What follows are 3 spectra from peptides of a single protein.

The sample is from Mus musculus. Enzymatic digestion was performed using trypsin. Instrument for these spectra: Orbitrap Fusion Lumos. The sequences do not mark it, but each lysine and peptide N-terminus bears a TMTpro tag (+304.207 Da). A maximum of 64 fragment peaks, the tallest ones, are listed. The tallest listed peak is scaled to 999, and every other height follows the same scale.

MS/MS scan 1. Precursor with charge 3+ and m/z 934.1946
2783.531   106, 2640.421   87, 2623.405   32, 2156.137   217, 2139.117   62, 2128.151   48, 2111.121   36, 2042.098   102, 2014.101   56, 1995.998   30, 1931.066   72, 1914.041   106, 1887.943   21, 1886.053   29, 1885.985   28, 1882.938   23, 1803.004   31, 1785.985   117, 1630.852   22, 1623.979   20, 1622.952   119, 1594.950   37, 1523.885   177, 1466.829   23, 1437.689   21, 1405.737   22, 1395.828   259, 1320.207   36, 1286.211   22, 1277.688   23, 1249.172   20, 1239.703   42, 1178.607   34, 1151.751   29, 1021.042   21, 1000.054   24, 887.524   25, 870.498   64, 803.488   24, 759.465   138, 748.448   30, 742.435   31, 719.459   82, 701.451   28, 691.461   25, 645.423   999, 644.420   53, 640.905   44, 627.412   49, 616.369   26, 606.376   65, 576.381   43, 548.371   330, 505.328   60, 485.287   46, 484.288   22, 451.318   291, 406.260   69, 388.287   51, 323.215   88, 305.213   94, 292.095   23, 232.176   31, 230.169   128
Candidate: TVTIKEDQVM[+31.9898]QQNPPK
Probability correct: 0.90
Ions assigned: {"internal M[+31.9898]Q": 292.095, "cleaved tag": 305.213, "y3++": 323.215, "b1": 406.260, "y1": 451.318, "b2": 505.328, "y2": 548.371, "b5++": 576.381, "b3": 606.376, "y3-H2O": 627.412, "b6++": 640.905, "y3": 645.423, "a4": 691.461, "b4-H2O": 701.451, "b4": 719.459, "y4-NH3": 742.435, "y4": 759.465, "y5-NH3": 870.498, "y5": 887.524, "b5": 1151.751, "y7": 1178.607, "y8": 1277.688, "b7": 1395.828, "y9": 1405.737, "b8": 1523.885, "a9": 1594.950, "b9": 1622.952, "b10": 1785.985, "a11": 1886.053, "b11": 1914.041, "a12": 2014.101, "b12": 2042.098, "a13": 2128.151, "b13-NH3": 2139.117, "b13": 2156.137}

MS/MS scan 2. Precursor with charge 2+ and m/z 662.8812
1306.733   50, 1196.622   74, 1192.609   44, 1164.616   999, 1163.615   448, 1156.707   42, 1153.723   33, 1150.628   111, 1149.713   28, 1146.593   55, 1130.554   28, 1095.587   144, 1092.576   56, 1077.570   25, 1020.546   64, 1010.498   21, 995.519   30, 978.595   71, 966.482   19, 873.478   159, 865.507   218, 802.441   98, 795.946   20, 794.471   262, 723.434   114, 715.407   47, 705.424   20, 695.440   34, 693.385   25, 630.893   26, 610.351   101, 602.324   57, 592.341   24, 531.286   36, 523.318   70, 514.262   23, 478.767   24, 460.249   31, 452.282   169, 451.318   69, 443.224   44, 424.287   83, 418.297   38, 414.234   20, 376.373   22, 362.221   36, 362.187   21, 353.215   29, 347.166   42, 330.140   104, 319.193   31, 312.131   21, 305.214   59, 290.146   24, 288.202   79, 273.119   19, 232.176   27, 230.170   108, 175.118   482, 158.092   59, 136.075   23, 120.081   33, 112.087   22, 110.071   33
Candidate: FASIAAIGDR
Probability correct: 0.99
Ions assigned: {"imm R-NH3": 112.087, "imm F": 120.081, "y1-NH3": 158.092, "y1": 175.118, "y2-NH3": 273.119, "y2": 290.146, "cleaved tag": 305.214, "y3-NH3": 330.140, "y3": 347.166, "a1": 424.287, "y4-NH3": 443.224, "b1": 452.282, "y4": 460.249, "y5-NH3": 514.262, "b2": 523.318, "y5": 531.286, "b3-H2O": 592.341, "y6": 602.324, "b3": 610.351, "a4": 695.440, "b4-H2O": 705.424, "y7": 715.407, "b4": 723.434, "b5": 794.471, "y8": 802.441, "b6": 865.507, "y9": 873.478, "b7": 978.595}

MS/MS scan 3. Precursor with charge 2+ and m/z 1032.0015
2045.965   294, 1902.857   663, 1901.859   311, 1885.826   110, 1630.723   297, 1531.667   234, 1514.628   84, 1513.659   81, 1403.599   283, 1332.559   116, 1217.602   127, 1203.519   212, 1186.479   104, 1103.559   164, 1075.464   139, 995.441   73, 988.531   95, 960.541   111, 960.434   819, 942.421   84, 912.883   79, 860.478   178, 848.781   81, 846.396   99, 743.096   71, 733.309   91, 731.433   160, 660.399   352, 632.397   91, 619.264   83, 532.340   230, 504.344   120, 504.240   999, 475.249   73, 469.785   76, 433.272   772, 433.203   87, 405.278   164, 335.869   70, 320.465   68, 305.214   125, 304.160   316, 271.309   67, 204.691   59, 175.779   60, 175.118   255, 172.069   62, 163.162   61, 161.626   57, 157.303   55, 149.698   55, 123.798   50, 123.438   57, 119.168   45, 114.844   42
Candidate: QVQAEQDNLNDAEER
Probability correct: 0.99
Ions assigned: {"y1": 175.118, "y2": 304.160, "cleaved tag": 305.214, "a1": 405.278, "y3": 433.203, "b1": 433.272, "y4": 504.240, "a2": 504.344, "b2": 532.340, "y5": 619.264, "a3": 632.397, "b3": 660.399, "b4": 731.433, "y6": 733.309, "y7": 846.396, "b5": 860.478, "y8-H2O": 942.421, "y8": 960.434, "a6": 960.541, "b6": 988.531, "y9": 1075.464, "b7": 1103.559, "y10": 1203.519, "b8": 1217.602, "y11": 1332.559, "y12": 1403.599, "y13-H2O": 1513.659, "y13-NH3": 1514.628, "y13": 1531.667, "y14": 1630.723}

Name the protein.
Myosin-6 (Myh6, Q02566).